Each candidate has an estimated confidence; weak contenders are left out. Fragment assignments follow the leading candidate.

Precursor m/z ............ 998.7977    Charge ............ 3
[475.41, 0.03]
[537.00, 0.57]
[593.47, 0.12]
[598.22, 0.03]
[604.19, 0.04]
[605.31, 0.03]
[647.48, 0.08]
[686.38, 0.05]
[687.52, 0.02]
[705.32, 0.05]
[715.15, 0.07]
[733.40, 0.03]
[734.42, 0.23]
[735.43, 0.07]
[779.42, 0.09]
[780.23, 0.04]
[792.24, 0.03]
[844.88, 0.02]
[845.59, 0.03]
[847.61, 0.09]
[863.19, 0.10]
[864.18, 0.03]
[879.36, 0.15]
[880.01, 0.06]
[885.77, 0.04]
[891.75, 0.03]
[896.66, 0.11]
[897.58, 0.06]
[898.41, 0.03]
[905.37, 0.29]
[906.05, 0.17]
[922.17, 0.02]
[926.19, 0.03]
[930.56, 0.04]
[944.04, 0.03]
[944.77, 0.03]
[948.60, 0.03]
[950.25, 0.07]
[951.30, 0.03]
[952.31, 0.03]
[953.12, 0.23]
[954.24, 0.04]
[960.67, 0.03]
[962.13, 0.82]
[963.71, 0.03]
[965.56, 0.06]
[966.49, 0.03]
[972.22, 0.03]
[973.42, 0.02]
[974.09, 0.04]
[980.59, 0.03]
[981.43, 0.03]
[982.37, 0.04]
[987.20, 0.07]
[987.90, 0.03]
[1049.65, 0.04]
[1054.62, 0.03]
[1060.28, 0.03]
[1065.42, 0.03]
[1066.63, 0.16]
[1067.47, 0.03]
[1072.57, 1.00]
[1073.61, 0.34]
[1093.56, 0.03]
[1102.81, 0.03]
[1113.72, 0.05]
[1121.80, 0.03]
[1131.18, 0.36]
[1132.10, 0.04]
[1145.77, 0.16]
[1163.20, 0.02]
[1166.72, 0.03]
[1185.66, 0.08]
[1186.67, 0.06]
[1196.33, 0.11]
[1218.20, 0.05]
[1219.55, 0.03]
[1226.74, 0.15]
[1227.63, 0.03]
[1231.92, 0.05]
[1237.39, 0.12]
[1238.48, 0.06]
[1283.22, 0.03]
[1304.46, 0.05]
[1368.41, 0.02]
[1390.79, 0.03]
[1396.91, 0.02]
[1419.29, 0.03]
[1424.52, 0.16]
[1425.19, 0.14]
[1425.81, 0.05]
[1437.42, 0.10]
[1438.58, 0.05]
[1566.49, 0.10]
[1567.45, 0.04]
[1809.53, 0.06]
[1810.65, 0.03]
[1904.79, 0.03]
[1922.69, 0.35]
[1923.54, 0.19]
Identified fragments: 734.42 = y7; 847.61 = y8; 1072.57 = y10; 537.00 = y10++; 1185.66 = y11; 593.47 = y11++; 779.42 = y14++; 879.36 = y16++; 965.56 = y18++; 1066.63 = y20++; 1145.77 = y22++; 1196.33 = y23++; 604.19 = b7; 705.32 = b8; 792.24 = b9; 863.19 = b10; 950.25 = b11; 1237.39 = b14; 1437.42 = b16; 1566.49 = b17; 1809.53 = b19; 905.37 = b19++; 1922.69 = b20; 962.13 = b20++; 1131.18 = b23++; 1424.52 = b29++; 953.12 = b20-H2O++; 896.66 = b19-H2O++ or b19-NH3++; 735.43 = y7 isotope; 864.18 = b10 isotope; 951.30 = b11 isotope; 1073.61 = y10 isotope; 1186.67 = y11 isotope; 1238.48 = b14 isotope; 1438.58 = b16 isotope; 1567.45 = b17 isotope; 1810.65 = b19 isotope; 1923.54 = b20 isotope
Hits:
1. SSGDDAATSASDTASLENEIPQISGDSQIK	0.99
Chemical formula: C120H196N34O55 | Monoisotopic mass: 2993.3585 Da | Precursor error: +4.3 ppm | Neutral mass: 2993.371 Da | Order not fixed by the main ion series: S1-A7, T13-A14, S15-L16, N18-E19, P21-Q22, S24-I29

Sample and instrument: Sample species: Magallana gigas. Sample conditions: material: gill mitochondria. Proteins were cut into peptides with trypsin. Fragmentation = CID. Fragments were measured at unit resolution, so match them within 0.5 m/z.